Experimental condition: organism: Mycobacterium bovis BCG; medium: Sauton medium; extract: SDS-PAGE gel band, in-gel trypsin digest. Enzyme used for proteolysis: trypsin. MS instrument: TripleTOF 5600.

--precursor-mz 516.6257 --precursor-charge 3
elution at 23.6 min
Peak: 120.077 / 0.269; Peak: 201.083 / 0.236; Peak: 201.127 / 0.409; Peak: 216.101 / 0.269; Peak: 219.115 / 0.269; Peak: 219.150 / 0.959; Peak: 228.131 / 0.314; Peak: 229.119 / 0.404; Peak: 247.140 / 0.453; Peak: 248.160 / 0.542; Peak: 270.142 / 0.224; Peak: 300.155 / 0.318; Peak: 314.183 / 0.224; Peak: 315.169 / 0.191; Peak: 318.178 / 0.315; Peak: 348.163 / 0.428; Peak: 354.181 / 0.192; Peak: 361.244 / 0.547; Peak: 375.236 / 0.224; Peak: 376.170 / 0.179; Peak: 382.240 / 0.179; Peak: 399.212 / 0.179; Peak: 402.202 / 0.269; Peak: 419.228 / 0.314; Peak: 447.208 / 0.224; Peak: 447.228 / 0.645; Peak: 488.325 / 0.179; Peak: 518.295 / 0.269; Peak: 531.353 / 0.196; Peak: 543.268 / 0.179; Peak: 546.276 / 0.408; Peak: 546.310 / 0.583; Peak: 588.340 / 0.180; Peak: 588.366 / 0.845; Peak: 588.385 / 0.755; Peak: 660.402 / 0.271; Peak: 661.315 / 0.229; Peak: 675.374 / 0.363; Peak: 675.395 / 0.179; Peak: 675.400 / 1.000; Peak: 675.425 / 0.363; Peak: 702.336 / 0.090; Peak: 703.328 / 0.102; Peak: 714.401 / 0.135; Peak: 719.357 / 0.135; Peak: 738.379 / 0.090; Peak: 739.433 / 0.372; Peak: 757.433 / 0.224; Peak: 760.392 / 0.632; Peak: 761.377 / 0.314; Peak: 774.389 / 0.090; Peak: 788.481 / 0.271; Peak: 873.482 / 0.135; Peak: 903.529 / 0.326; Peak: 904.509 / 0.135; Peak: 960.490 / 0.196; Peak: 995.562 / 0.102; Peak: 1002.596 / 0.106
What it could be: {"VFAEVVDISGAVLTK": "almost certain"}
Modifications: none | Calculated monoisotopic mass: 1546.8607 Da | Bond coverage: 11 of 14 | Order not shown by the fragments: V1-F2, A11-V12, T14-K15
Peaks accounted for: y2 +TK = 248.16, y3 +L = 361.24, y5 +AV = 531.35, y6 +G = 588.37, y7 +S = 675.40, y8 +I = 788.48, y9 +D = 903.53, y10 +V = 1002.60, b2 +VF = 247.14, b3 +A = 318.18, b4 +E = 447.23, b5 +V = 546.28, b7 +VD = 760.39, b8 +I = 873.48, b9 +S = 960.49, a2 = 219.15, a4 = 419.23, a5 = 518.30, internal-AE = 201.08, internal-SGA = 216.10, internal-FA = 219.12, internal-GAV = 228.13, internal-EV = 229.12, internal-AEV = 300.16, internal-SGAV = 315.17